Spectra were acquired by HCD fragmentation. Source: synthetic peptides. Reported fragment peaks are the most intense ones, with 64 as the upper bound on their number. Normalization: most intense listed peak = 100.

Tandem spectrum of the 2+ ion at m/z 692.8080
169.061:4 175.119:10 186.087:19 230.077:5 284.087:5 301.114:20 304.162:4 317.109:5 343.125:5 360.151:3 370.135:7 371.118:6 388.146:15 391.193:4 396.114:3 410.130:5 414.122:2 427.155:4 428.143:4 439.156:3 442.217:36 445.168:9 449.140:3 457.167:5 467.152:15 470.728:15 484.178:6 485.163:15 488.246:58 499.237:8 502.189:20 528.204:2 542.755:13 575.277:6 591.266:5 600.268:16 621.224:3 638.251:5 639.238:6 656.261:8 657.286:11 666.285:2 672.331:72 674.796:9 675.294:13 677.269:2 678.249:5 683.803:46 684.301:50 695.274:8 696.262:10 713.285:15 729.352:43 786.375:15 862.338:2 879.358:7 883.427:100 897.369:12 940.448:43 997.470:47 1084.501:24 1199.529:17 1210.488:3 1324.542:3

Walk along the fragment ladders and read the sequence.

With m/z 692.8080 and charge 2+, the precursor has a neutral mass of 1383.601 Da.

y-ion ladder, read starting at the C-terminus, from H2O plus a proton (19.018):
y1 175.119: +156.101 = R
y2 304.162: +129.043 = E
y3 391.193: +87.031 = S
y4 488.246: +97.053 = P
y5 575.277: +87.031 = S
y6 672.331: +97.054 = P
y7 729.352: +57.021 = G
y8 786.375: +57.023 = G
y9 883.427: +97.052 = P
y10 940.448: +57.021 = G
y11 997.470: +57.022 = G
y12 1084.501: +87.031 = S
y13 1199.529: +115.028 = D
How far from the last y ion to MH+? 185.08 = a mass that would fit A + N, or G + Q

Series: b; read from: N-terminus; start: a proton (1.007):
b2 186.087: +185.080 = a mass that would fit A + N, or G + Q
b3 301.114: +115.027 = D
b4 388.146: +87.032 = S
b5 445.168: +57.022 = G
b6 502.189: +57.021 = G
b8 656.261: +154.072 = a mass that would fit G + P
b9 713.285: +57.024 = G
b11 897.369: +184.084 = a mass that would fit P + S
b 1210.488: +313.119 = residues not identified by this step
Mass difference, last b ion to MH+ minus H2O: 156.11 = R

From these steps alone: [185.080]DSGGPGGPSPSER.

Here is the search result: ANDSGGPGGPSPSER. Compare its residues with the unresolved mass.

The gap of 185.080 is AN, calculated 185.080.
Whole peptide: calculated 1383.601 Da, measured 1383.601.

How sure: 99%
Annotated peaks: 169.061 is b2-NH3; 175.119 is y1; 186.087 is b2; 230.077 is internal ND; 284.087 is b3-NH3; 301.114 is b3; 304.162 is y2; 317.109 is internal NDS; 360.151 is a4; 370.135 is b4-H2O; 371.118 is b4-NH3; 388.146 is b4; 391.193 is y3; 427.155 is b5-H2O; 428.143 is b5-NH3; 442.217 is y9 2+; 445.168 is b5; 470.728 is y10 2+; 484.178 is b6-H2O; 485.163 is b6-NH3; 488.246 is y4; 499.237 is y11 2+; 502.189 is b6; 542.755 is y12 2+; 575.277 is y5; 591.266 is y13-H2O 2+; 600.268 is y13 2+; 638.251 is b8-H2O; 639.238 is b8-NH3; 656.261 is b8; 657.286 is y14 2+; 672.331 is y6; 683.803 is precursor-H2O 2+; 684.301 is precursor-NH3 2+; 695.274 is b9-H2O; 696.262 is b9-NH3; 713.285 is b9; 729.352 is y7; 786.375 is y8; 879.358 is b11-H2O; 883.427 is y9; 897.369 is b11; 940.448 is y10; 997.470 is y11; 1084.501 is y12; 1199.529 is y13; 1210.488 is b14